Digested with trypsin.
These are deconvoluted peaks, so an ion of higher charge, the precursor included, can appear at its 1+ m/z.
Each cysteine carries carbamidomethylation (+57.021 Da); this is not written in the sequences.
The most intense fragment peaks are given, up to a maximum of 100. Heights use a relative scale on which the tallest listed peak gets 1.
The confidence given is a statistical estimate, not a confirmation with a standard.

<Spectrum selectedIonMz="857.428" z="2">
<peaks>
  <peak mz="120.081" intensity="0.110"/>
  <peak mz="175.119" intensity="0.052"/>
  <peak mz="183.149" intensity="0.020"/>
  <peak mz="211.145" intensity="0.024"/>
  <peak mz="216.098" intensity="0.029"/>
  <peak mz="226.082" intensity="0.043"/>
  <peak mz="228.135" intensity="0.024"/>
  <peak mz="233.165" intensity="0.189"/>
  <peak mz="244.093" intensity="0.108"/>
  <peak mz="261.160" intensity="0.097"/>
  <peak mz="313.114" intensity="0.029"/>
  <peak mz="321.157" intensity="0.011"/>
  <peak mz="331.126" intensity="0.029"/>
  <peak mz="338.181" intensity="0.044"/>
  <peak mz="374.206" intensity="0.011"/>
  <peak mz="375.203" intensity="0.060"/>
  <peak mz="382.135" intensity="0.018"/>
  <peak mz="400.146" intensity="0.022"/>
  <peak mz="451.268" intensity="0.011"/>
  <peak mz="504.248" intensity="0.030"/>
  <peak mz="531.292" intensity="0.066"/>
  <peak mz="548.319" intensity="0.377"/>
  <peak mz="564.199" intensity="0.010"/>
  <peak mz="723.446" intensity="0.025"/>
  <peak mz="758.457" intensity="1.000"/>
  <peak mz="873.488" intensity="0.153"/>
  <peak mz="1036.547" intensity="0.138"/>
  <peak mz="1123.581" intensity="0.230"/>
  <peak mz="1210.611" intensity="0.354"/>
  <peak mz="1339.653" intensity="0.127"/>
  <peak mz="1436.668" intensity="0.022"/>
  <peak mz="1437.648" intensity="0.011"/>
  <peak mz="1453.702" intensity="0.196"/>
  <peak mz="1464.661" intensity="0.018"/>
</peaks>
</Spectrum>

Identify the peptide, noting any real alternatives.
{"FLNESSYDPIPIYR": "confident"}

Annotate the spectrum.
{"F immonium": 120.081, "y1": 175.119, "PI-CO internal": 183.149, "PI internal": 211.145, "NE-CO internal": 216.098, "NE-H2O internal": 226.082, "LN internal": 228.135, "a2": 233.165, "NE internal": 244.093, "b2": 261.160, "NES-H2O internal": 313.114, "y2-NH3": 321.157, "NES internal": 331.126, "y2": 338.181, "PIY internal": 374.206, "b3": 375.203, "y3": 451.268, "b4": 504.248, "y4-NH3": 531.292, "y4": 548.319, "y6": 758.457, "y7": 873.488, "y8": 1036.547, "y9": 1123.581, "y10": 1210.611, "y11": 1339.653, "y12-NH3": 1436.668, "y12": 1453.702}

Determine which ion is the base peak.
Peak m/z 758.457 -> y6: the last 6 residues (PIPIYR), charge 1+.